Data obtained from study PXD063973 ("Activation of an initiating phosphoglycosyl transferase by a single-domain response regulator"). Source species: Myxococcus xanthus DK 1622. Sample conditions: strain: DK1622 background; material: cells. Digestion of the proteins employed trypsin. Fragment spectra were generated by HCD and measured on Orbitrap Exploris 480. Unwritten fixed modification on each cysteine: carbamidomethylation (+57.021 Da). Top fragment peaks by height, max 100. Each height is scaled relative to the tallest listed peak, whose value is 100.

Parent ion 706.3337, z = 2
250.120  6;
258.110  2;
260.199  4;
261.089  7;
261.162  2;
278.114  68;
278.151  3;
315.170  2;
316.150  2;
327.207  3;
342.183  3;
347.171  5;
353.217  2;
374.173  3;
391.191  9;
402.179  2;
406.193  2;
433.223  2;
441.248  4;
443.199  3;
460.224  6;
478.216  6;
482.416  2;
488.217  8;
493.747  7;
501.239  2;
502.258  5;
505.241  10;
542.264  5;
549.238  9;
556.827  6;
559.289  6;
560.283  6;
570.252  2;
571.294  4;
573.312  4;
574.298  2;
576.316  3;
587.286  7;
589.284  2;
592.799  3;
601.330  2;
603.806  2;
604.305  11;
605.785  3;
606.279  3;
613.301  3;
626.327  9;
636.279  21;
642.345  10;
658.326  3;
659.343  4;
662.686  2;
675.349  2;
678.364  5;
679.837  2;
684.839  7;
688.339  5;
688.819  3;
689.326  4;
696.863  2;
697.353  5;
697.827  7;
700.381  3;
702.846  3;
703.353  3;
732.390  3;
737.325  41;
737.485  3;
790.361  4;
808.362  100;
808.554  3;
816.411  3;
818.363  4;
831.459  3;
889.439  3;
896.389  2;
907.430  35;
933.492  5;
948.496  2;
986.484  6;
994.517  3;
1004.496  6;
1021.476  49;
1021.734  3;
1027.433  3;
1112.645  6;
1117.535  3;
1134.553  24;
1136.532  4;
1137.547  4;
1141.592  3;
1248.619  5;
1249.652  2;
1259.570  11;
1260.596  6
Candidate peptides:
1. YNLNVATSAMGDR - firm, 99%
Chemical formula: C58H94N18O21S
Monoisotopic mass: 1410.6562 Da
From protein: Glycerol 3-phosphate permease (glp, Q1D8Z1)
Residues: 62-74
Organism: Myxococcus xanthus
Residues whose order the peaks leave open: G11-R13
Annotation: 808.362 is y8, 278.114 is b2, 1021.476 is y10, 737.325 is y7, 907.430 is y9, 1134.553 is y11, 636.279 is y6, 604.305 is b5, 505.241 is b4, 391.191 is b3, 549.238 is y5, 488.217 is b4-NH3, 697.827 is p-NH3++, 261.089 is b2-NH3, 587.286 is b5-NH3, 250.120 is a2, 478.216 is y4, 347.171 is y3, 1248.619 is y12, 441.248 is int. NLNV, 790.361 is y8-H2O, 1117.535 is y11-NH3, 576.316 is a5, 374.173 is b3-NH3, 658.326 is b6-NH3, 675.349 is b6